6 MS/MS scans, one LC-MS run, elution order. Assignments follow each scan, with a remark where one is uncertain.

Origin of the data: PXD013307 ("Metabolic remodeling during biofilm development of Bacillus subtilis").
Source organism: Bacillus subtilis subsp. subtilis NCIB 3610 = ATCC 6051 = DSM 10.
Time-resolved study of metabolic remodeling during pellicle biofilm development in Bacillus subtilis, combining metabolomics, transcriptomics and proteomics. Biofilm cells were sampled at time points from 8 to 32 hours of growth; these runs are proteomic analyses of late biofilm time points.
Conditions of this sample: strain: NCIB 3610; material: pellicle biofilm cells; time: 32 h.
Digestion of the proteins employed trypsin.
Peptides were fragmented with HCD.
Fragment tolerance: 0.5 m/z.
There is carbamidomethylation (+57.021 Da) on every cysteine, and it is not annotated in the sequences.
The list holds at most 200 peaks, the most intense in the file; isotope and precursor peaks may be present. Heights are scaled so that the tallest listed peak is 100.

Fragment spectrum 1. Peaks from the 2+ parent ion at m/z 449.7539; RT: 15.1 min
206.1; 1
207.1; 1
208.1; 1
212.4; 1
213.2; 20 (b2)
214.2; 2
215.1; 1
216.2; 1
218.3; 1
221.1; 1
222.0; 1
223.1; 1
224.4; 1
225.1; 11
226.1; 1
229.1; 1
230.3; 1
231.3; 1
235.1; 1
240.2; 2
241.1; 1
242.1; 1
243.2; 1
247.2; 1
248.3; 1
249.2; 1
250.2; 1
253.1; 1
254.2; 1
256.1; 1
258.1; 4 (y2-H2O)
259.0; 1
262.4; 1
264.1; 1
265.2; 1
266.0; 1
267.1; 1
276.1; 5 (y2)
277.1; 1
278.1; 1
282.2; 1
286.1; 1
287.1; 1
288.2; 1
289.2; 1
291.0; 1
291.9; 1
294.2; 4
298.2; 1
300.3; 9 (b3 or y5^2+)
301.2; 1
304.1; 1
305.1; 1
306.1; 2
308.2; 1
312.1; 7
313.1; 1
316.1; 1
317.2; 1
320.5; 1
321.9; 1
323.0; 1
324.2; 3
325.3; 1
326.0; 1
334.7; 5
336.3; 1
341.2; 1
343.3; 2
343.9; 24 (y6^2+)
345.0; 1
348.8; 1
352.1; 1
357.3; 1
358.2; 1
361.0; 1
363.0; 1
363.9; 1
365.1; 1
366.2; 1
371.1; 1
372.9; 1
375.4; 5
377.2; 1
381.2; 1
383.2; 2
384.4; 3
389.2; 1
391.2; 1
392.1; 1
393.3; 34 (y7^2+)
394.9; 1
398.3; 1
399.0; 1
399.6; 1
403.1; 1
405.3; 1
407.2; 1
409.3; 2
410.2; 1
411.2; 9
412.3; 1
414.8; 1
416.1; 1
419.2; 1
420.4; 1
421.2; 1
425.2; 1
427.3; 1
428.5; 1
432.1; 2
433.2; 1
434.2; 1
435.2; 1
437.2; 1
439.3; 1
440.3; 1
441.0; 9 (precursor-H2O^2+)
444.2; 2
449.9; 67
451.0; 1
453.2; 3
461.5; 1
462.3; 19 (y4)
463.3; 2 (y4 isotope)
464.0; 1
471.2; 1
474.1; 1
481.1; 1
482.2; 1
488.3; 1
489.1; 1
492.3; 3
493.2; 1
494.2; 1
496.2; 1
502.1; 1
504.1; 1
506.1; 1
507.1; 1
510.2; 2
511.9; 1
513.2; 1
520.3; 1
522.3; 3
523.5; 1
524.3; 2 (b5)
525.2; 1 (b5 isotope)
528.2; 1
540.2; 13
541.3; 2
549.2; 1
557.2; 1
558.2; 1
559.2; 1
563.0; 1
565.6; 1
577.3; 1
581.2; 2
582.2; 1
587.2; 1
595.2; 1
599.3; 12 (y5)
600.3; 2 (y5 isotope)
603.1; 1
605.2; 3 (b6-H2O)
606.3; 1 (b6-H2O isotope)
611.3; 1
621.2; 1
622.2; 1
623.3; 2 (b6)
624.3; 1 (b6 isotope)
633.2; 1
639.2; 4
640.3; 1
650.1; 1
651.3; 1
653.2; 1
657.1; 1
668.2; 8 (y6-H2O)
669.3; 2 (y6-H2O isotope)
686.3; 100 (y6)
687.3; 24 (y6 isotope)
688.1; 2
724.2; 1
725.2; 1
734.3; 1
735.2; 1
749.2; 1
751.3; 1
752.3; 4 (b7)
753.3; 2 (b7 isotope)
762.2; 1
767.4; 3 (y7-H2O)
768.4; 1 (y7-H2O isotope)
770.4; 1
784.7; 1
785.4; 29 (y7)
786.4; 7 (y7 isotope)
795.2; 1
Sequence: IVSHSVEK
Conf.: 0.99

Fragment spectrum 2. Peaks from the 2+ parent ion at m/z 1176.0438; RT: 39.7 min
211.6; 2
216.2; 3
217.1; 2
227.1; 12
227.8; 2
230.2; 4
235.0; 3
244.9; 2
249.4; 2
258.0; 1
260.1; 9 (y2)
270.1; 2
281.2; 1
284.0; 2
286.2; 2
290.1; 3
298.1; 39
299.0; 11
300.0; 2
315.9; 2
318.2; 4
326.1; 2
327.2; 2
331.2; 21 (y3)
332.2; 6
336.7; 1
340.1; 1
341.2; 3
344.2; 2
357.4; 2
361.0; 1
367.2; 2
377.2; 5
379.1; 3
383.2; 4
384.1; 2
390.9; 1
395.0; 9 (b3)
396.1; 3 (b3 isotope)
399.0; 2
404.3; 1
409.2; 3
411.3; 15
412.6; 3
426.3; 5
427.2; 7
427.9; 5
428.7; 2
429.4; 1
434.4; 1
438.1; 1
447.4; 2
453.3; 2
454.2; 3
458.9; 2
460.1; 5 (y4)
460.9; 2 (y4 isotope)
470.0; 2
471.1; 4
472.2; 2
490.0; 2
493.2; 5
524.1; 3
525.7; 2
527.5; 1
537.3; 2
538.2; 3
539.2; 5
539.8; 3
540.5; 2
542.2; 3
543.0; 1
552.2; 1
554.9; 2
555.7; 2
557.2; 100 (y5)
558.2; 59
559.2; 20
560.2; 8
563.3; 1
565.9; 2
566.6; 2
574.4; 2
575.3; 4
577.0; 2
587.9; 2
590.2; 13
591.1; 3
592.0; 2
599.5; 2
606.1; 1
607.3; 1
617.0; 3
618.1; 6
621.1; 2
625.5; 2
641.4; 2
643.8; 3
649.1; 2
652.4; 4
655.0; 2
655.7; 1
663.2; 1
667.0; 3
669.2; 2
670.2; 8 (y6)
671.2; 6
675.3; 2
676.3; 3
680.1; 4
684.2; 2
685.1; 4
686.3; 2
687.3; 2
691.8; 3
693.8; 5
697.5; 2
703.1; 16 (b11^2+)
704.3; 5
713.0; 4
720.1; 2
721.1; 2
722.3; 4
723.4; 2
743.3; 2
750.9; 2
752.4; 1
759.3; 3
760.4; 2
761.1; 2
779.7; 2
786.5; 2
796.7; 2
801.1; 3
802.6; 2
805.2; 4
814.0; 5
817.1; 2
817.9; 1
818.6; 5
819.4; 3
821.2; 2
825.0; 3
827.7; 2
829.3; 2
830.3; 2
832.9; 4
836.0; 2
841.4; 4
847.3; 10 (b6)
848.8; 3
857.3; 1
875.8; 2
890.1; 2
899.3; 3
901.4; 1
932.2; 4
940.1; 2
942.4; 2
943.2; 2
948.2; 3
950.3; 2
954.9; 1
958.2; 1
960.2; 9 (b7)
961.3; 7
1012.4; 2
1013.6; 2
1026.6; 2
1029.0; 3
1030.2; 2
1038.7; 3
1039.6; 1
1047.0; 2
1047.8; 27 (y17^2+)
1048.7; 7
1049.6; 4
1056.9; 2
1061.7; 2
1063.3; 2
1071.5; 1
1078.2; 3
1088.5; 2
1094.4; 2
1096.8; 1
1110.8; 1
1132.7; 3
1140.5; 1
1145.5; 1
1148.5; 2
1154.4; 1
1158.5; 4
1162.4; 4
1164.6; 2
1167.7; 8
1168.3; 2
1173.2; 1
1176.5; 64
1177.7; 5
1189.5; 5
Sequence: CPHCEYITQNTNYIPEALK
Conf.: 0.99

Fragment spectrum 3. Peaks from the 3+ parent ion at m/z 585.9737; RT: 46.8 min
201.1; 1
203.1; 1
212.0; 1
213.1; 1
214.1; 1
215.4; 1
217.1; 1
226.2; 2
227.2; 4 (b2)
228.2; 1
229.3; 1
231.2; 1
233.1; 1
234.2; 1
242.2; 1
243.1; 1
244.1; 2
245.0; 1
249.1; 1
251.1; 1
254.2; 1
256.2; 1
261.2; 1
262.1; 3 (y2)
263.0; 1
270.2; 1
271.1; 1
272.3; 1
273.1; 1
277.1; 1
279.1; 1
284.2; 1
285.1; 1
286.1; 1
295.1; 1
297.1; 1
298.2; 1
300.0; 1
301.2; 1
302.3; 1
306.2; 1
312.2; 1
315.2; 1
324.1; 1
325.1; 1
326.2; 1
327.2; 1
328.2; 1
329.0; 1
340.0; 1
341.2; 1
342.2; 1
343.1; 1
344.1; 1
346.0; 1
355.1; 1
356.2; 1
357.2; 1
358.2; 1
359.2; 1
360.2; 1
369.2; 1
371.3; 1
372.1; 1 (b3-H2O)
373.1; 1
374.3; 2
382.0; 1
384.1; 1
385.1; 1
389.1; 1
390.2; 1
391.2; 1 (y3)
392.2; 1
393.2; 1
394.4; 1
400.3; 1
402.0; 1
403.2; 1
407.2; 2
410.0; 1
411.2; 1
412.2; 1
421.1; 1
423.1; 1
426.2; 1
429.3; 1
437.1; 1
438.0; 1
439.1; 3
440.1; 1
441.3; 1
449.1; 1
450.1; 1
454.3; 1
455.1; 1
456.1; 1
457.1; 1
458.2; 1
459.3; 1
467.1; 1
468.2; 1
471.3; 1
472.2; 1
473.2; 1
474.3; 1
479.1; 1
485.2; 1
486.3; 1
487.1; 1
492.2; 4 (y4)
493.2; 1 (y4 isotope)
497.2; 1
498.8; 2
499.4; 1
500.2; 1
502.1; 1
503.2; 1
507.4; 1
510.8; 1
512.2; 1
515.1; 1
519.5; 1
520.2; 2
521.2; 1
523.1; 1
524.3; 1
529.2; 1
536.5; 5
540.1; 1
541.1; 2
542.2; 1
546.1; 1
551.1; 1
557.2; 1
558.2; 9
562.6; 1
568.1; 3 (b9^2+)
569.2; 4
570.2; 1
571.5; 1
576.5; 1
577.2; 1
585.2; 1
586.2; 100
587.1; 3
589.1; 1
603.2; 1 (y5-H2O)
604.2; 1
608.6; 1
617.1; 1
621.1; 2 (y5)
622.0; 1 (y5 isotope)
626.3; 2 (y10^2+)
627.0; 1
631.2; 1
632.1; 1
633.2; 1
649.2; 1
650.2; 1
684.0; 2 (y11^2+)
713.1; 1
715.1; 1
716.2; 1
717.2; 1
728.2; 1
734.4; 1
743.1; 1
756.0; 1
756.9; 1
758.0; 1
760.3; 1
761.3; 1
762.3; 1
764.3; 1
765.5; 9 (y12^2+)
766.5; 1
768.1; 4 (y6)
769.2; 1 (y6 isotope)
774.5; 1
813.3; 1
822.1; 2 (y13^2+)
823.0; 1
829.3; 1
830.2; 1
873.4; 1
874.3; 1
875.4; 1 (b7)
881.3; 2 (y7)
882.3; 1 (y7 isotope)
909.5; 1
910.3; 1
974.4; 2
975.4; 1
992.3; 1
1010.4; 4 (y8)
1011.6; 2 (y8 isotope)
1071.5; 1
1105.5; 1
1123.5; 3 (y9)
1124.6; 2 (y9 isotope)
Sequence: LLYDKIELFETEDK
Conf.: 0.99

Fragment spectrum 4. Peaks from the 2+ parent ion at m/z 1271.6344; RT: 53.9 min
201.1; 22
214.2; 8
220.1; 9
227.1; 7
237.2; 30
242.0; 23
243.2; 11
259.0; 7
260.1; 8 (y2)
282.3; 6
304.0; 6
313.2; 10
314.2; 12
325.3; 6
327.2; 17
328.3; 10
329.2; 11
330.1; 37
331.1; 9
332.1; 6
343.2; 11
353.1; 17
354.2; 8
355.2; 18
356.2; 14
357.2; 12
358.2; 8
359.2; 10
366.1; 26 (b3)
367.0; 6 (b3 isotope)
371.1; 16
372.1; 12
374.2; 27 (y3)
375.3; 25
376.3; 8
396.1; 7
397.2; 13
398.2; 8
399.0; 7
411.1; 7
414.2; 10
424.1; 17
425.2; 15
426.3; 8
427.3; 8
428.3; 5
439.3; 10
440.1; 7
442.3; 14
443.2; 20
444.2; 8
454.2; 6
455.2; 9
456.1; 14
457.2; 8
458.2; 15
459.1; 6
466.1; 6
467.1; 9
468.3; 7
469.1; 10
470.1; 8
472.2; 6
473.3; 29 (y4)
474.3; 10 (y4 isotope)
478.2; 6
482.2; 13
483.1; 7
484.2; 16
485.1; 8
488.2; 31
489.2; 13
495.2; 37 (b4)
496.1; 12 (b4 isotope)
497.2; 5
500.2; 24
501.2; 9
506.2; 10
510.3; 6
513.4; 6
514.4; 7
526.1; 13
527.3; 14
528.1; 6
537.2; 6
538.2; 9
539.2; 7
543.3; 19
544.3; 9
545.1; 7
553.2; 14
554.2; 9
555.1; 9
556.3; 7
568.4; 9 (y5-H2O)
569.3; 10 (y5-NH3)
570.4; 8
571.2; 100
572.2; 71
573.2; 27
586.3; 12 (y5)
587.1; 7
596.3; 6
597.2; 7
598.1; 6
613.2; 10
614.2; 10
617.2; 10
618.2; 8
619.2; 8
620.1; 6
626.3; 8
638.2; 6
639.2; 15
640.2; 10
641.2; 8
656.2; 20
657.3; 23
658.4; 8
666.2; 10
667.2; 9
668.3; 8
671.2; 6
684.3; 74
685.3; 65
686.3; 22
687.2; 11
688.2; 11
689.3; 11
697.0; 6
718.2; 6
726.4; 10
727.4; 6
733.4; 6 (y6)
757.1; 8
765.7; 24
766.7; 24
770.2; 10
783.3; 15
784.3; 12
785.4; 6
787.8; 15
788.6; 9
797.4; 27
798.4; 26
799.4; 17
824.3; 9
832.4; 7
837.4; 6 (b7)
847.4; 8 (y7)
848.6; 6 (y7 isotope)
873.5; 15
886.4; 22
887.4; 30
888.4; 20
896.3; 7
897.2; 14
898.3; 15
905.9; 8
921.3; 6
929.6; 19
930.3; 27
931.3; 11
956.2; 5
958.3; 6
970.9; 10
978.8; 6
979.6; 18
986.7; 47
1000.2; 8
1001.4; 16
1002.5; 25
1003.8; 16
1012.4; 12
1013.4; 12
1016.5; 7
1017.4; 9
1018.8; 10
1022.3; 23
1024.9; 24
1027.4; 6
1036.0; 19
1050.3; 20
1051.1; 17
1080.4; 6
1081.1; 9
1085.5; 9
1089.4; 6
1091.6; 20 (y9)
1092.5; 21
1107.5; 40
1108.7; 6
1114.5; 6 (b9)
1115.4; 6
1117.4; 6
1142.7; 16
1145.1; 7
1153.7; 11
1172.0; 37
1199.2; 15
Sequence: VHEEPMNYNHSLPFNFIVNLK
Conf.: 0.90

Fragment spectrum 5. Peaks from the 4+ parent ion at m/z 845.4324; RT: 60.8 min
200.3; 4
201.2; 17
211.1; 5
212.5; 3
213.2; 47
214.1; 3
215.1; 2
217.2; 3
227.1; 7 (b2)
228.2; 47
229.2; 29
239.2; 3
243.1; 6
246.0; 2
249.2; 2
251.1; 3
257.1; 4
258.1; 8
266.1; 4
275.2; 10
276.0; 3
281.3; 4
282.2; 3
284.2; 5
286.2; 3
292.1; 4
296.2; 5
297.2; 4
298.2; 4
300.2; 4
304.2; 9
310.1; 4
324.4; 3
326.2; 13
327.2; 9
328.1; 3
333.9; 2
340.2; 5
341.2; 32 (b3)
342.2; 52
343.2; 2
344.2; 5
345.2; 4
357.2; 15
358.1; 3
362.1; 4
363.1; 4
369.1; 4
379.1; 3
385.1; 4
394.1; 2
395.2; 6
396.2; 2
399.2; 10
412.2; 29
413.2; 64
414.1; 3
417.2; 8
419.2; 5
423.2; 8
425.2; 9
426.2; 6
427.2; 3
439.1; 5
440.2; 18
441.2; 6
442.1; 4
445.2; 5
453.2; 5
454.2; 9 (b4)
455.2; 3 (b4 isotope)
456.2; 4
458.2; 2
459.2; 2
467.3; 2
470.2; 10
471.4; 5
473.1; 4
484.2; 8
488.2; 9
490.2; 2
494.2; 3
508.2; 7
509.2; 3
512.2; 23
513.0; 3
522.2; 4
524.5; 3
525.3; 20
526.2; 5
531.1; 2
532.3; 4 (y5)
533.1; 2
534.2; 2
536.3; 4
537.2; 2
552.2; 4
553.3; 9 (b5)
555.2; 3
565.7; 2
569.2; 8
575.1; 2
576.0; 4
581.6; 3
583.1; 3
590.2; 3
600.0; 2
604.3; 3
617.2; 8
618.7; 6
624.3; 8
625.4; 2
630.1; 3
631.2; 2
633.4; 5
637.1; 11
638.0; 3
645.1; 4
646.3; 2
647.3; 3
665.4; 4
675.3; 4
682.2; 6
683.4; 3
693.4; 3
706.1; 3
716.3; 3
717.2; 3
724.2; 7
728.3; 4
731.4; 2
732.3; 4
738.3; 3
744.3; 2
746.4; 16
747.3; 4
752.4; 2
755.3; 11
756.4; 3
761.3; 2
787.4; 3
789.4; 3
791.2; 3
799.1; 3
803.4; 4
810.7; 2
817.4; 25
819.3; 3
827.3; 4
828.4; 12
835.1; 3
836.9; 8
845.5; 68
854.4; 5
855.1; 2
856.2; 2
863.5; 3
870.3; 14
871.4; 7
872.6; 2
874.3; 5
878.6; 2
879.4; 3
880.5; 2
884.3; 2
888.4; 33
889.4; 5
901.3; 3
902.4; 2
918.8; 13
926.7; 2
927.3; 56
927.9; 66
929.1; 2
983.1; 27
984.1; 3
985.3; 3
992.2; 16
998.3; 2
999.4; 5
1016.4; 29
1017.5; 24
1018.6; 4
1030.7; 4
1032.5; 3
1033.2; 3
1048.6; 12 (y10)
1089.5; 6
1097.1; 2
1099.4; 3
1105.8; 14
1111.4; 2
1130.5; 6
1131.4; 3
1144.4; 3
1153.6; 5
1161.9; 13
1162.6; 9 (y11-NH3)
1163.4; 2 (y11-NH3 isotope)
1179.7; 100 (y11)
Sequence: IINIVGNLWKEPGANMFTNSMM(ox)NAALINASK
Conf.: 0.80
Alternative assignments: IINIVGNLWKEPGANMFTNSM(ox)MNAALINASK, probability 0.05; another sequence or form, probability 0.15
Positional isomers that this scan does not fully resolve.

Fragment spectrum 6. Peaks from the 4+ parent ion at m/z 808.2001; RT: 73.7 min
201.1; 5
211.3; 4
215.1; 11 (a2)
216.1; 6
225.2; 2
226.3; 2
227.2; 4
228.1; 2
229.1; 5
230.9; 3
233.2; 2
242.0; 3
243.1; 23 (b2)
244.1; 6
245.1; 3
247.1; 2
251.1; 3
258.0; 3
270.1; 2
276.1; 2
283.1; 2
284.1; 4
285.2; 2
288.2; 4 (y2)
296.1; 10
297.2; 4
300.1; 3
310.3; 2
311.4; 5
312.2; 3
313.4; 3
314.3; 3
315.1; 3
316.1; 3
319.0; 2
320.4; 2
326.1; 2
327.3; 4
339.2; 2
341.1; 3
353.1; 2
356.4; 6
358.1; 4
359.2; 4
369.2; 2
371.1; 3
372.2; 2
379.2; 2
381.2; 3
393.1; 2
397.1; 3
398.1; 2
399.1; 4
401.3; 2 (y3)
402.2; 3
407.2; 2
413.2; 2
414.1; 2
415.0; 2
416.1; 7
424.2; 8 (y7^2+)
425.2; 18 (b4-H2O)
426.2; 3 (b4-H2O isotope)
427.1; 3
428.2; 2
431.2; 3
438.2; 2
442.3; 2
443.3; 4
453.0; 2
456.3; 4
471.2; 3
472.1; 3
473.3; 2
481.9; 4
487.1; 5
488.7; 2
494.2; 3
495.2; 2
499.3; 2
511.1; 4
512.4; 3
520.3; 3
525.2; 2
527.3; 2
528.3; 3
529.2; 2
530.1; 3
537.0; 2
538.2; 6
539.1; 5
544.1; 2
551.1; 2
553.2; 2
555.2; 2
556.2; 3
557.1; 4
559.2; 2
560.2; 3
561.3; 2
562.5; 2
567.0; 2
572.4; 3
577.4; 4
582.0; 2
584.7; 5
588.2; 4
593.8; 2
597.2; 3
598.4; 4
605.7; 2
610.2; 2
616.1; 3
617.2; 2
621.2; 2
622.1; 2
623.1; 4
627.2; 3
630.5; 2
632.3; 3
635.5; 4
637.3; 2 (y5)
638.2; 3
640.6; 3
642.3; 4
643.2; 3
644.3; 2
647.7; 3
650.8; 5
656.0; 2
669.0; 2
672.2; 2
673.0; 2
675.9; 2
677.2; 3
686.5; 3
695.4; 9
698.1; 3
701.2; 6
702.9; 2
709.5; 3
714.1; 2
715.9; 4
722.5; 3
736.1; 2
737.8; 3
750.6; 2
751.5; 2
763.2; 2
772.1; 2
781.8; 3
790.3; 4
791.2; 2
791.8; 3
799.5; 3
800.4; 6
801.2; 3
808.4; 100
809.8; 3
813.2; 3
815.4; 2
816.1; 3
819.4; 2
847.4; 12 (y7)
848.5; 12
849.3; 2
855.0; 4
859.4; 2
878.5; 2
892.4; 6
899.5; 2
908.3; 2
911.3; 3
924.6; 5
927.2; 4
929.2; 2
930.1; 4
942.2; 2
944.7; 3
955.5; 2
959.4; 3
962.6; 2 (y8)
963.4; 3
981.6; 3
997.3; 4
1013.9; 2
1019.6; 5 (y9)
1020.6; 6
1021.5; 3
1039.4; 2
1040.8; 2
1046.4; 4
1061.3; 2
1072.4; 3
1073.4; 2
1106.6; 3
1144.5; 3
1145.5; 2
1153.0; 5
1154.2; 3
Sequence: IELSIIGAETELDRTVIDEIGDPLVHLIR
Conf.: 0.98